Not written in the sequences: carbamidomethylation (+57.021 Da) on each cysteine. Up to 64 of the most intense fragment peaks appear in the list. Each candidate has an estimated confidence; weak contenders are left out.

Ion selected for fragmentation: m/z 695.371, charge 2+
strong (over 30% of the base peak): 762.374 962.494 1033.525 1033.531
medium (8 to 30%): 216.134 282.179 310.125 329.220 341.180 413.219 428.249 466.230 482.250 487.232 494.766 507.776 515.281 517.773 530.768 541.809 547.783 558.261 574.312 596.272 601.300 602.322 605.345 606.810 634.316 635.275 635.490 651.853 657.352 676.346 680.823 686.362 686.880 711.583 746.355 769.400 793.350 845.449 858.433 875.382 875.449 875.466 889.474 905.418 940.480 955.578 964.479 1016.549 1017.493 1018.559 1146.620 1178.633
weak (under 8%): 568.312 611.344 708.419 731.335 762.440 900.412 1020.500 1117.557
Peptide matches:
#1 SGVIASISNEERK (prob. 99%)
Chemical formula: C57H100N18O22
Theoretical neutral mass: 1388.7260 Da
Share of listed intensity explained: 38%
Bond coverage: 6 of 12
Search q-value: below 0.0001
Source protein: GMP synthase [glutamine-hydrolyzing] (guaA, A0A3M7LCH9)
Position in protein: 147-159
Protein's organism: Chryseobacterium nematophagum
Stretches of unproven order: G2-V3, S8-K13
Assigned peaks:
- y6+, 762.374
- y7+, 875.466
- y8+, 962.494
- y9+, 1033.525
- y10+, 1146.620
- y12++, 651.853
- b5+, 428.249
- b6+, 515.281
- y7-NH3+, 858.433
- b10-H2O+, 940.480
- a3+, 216.134
- prec-H2O++, 686.362

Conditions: Sample organism: Chryseobacterium nematophagum. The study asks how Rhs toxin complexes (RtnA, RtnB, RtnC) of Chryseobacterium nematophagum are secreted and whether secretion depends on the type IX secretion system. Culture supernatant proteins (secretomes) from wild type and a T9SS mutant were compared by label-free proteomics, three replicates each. Sample details: material: culture supernatant (secreted proteins); genotype: wild type; time: overnight culture; extract: TCA precipitation. The digesting enzyme was trypsin. Tandem mass spectra were obtained on timsTOF HT.